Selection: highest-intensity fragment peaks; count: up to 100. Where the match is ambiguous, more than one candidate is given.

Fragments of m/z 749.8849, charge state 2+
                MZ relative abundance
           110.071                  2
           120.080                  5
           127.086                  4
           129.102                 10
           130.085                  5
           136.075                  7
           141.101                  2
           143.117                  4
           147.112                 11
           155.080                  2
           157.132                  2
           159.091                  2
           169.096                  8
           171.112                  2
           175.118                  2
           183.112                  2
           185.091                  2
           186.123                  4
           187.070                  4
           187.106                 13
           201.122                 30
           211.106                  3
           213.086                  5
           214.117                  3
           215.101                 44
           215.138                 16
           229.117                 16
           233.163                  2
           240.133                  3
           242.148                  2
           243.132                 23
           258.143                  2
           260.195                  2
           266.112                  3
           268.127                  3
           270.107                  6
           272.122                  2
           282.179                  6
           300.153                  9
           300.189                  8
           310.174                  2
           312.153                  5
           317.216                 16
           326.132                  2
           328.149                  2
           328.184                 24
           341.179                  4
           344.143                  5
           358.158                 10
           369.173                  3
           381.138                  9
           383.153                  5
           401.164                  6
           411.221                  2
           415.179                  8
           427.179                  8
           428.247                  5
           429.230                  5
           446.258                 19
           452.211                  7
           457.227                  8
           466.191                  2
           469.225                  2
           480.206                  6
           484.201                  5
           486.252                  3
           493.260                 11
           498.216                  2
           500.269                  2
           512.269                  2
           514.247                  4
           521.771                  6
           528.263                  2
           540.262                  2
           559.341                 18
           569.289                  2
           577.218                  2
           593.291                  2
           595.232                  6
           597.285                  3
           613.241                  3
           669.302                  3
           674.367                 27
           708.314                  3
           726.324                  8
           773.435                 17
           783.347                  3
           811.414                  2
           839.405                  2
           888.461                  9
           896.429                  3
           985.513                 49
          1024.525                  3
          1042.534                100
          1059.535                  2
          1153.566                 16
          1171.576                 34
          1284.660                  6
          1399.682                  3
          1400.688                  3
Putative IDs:
  VDIEGPDVDIEGLK (99%)
Protein match: AHNAK nucleoprotein (AHNAK, A0A671VWS5) | Taxon: Sparus aurata | Order taken from the database: none
Marked peaks: 127.086 internal GP-28, 129.102 y1-18, 130.085 y1-17, 143.117 internal GL-28, 147.112 y1, 155.080 internal GP, 171.112 internal GL, 185.091 internal PD-28, 187.070 internal EG, 187.106 a2, 201.122 internal DI-28, 213.086 internal PD, 215.101 b2, 215.138 internal IE-28, 229.117 internal DI, 243.132 internal IE, 260.195 y2, 270.107 internal GPD, 300.153 internal IEG, 300.189 a3, 310.174 b3-18, 312.153 internal PDV, 317.216 y3, 328.184 b3, 358.158 internal DIE, 369.173 internal GPDV, 415.179 internal DIEG, 427.179 internal PDVD, 428.247 y4-18, 429.230 y4-17, 446.258 y4, 457.227 b4, 486.252 a5, 493.260 y9(2+), 514.247 b5, 521.771 y10(2+), 540.262 internal PDVDI, 559.341 y5, 593.291 b6-18, 669.302 internal PDVDIE, 674.367 y6, 708.314 b7-18, 726.324 b7, 773.435 y7, 888.461 y8, 985.513 y9, 1024.525 y10-18, 1042.534 y10, 1153.566 y11-18, 1171.576 y11, 1284.660 y12, 1399.682 y13, 1400.688 y13 M+1

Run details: The biological material was derived from Sparus aurata. Recorded for this sample: material: skin mucus; treatment: hypoxia. Digestion enzyme: trypsin. These spectra were measured on Q Exactive.